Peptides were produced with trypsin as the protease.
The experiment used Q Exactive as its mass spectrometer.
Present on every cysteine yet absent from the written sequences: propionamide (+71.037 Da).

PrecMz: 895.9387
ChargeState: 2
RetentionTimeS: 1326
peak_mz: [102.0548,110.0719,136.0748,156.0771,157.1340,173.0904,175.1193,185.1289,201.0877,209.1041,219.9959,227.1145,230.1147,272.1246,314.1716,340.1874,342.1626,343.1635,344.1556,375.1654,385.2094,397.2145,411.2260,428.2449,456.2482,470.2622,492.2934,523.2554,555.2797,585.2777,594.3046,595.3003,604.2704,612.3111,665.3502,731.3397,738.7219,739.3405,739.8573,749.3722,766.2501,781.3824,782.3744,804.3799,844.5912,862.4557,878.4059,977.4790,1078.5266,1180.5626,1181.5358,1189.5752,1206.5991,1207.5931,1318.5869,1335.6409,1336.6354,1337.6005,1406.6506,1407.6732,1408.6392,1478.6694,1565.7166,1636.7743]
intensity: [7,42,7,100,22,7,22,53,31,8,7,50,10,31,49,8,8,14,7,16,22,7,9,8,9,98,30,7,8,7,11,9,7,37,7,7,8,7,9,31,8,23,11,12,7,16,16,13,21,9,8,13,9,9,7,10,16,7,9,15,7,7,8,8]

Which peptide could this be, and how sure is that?
LAEAAEQTDLHGGTGIAH
Est. probability: 0.99

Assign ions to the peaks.
y1 156.0771
y2 227.1145
y4 397.2145
y6 555.2797
y7 612.3111
y8 749.3722
y9 862.4557
y10 977.4790
y11 1078.5266
y12 1206.5991
y13 1335.6409
y14 1406.6506
b2 185.1289
b3 314.1716
b4 385.2094
b5 456.2482
b6 585.2777
y2-H2O 209.1041
y7-H2O 594.3046
y12-NH3 1189.5752
y13-NH3 1318.5869
a2 157.1340
internal AE-CO 173.0904
internal AE 201.0877
internal QT 230.1147
internal AEA 272.1246
internal AEAA 343.1635
imm. E 102.0548
imm. H 110.0719
y12 isotope 1207.5931

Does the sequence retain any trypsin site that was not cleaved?
Missed cleavages: none.

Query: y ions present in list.
y1, y2, y4, y6, y7, y8, y9, y10, y11, y12, y13 and y14.

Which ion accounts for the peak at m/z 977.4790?
m/z 977.4790, ion y10, the last 10 residues (DLHGGTGIAH), charge 1+.